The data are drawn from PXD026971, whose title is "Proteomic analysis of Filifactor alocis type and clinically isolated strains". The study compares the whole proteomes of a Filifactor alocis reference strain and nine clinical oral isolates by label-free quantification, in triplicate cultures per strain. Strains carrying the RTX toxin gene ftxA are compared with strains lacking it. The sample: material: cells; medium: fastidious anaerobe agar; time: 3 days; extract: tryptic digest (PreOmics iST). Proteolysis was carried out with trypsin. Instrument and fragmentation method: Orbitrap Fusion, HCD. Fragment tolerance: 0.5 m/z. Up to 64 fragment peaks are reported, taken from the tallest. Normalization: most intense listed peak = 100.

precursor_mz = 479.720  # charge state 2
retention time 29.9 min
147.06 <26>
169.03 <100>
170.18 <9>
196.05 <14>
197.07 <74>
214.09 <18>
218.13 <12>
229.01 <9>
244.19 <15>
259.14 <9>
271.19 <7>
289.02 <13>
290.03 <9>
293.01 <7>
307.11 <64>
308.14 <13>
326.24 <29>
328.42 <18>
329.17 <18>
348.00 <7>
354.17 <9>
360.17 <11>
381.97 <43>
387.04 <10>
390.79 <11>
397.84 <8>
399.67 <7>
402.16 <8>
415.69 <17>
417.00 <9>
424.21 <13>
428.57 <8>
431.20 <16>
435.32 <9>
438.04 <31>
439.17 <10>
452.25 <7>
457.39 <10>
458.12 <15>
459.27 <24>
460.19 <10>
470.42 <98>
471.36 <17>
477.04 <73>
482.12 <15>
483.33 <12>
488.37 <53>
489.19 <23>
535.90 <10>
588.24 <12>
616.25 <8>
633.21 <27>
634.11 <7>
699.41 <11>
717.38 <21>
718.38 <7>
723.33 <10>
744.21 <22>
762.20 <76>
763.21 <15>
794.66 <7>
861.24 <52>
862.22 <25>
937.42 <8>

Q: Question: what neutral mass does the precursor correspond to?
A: 957.425 Da, i.e. (m/z − 1.00728) × 2.

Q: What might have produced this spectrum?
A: PVEYYC[Carbamidomethyl]K
Chance of being right: 99%

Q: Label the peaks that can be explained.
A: 147.06 = y1 | 169.03 = a2 | 197.07 = b2 | 289.02 = y2-H2O | 307.11 = y2 | 326.24 = b3 | 381.97 = y5++ | 431.20 = y6++ | 452.25 = y3-H2O | 470.42 = p-H2O++ | 616.25 = y4-NH3 | 633.21 = y4 | 634.11 = y4 iso1 | 744.21 = y5-H2O | 762.20 = y5 | 763.21 = y5 iso1 | 861.24 = y6 | 862.22 = y6 iso1

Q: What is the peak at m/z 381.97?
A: Peak at m/z 381.97, assigned y5++: the last 5 residues (EYYCK), charge 2+.